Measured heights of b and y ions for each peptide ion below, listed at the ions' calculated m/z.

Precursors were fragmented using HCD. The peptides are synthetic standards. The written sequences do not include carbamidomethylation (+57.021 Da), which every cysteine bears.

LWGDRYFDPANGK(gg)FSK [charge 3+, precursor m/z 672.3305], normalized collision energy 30
* 147.113 | 8 [y1]
* 234.145 | 9 [y2]
* 300.171 | 21 [b2]
* 357.192 | 2 [b3]
* 381.213 | 13 [y3]
* 396.195 | 2 [b6++]
* 481.756 | 36 [y8++]
* 527.243 | 7 [b8++]
* 539.270 | 2 [y9++]
* 611.288 | 4 [b10++]
* 623.351 | 5 [y4]
* 628.320 | 4 [b5]
* 680.373 | 28 [y5]
* 772.386 | 6 [y12++]
* 791.383 | 3 [b6]
* 794.416 | 46 [y6]
* 829.900 | 8 [y13++]
* 858.410 | 100 [y14++]
* 865.453 | 20 [y7]
* 938.452 | 7 [b7]
* 951.450 | 48 [y15++]
* 962.505 | 47 [y8]
* 1053.479 | 63 [b8]
* 1077.532 | 5 [y9]
* 1221.569 | 3 [b10]

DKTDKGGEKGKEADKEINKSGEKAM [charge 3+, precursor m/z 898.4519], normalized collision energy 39
* 150.058 | 24 [y1]
* 221.095 | 11 [y2]
* 244.129 | 100 [b2]
* 345.177 | 56 [b3]
* 349.190 | 56 [y3]
* 460.204 | 56 [b4]
* 588.299 | 41 [b5]
* 617.827 | 31 [y11++]
* 622.286 | 17 [y6]
* 637.323 | 18 [b12++]
* 645.320 | 18 [b6]
* 672.841 | 16 [b13++]
* 730.355 | 47 [b14++]
* 794.402 | 28 [b15++]
* 831.384 | 19 [b8]
* 864.424 | 20 [y8]
* 915.466 | 22 [b17++]
* 959.479 | 24 [b9]
* 977.508 | 35 [y9]
* 1053.528 | 25 [y20++]
* 1106.551 | 20 [y10]
* 1117.576 | 31 [y21++]
* 1173.083 | 18 [b22++]

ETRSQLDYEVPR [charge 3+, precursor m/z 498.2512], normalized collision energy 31
* 136.589 | 5 [y2++]
* 175.119 | 20 [y1]
* 186.124 | 4 [y3++]
* 272.172 | 52 [y2]
* 301.648 | 4 [b5++]
* 332.177 | 11 [y5++]
* 358.190 | 2 [b6++]
* 371.240 | 75 [y3]
* 387.199 | 3 [b3]
* 474.231 | 8 [b4]
* 500.283 | 91 [y4]
* 602.289 | 48 [b5]
* 611.291 | 3 [b10++]
* 631.828 | 6 [y10++]
* 663.346 | 100 [y5]
* 682.352 | 8 [y11++]
* 715.373 | 9 [b6]
* 778.373 | 70 [y6]
* 830.400 | 52 [b7]
* 891.457 | 6 [y7]
* 993.464 | 5 [b8]
* 1122.506 | 5 [b9]

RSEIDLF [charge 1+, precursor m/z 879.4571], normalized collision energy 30
* 244.140 | 3 [b2]
* 373.183 | 11 [b3]
* 486.267 | 5 [b4]
* 601.294 | 100 [b5]
* 714.378 | 11 [b6]

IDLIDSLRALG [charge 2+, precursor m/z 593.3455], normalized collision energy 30
* 189.123 | 3 [y2]
* 229.118 | 49 [b2]
* 342.202 | 55 [b3]
* 416.262 | 7 [y4]
* 455.286 | 3 [b4]
* 463.769 | 3 [b8++]
* 479.290 | 1 [y9++]
* 499.287 | 3 [b9++]
* 529.346 | 6 [y5]
* 570.313 | 1 [b5]
* 616.378 | 26 [y6]
* 731.405 | 100 [y7]
* 844.489 | 44 [y8]
* 926.531 | 2 [b8]
* 957.573 | 23 [y9]
* 997.568 | 8 [b9]
* 1072.600 | 18 [y10]

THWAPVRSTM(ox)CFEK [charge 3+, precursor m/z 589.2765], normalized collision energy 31
* 147.113 | 16 [y1]
* 239.114 | 88 [b2]
* 276.155 | 5 [y2]
* 423.224 | 2 [y3]
* 425.193 | 17 [b3]
* 496.230 | 6 [b4]
* 592.287 | 4 [b10++]
* 635.800 | 24 [y10++]
* 671.318 | 36 [y11++]
* 672.303 | 10 [b11++]
* 764.358 | 100 [y12++]
* 810.358 | 2 [b13++]
* 1270.592 | 2 [y10]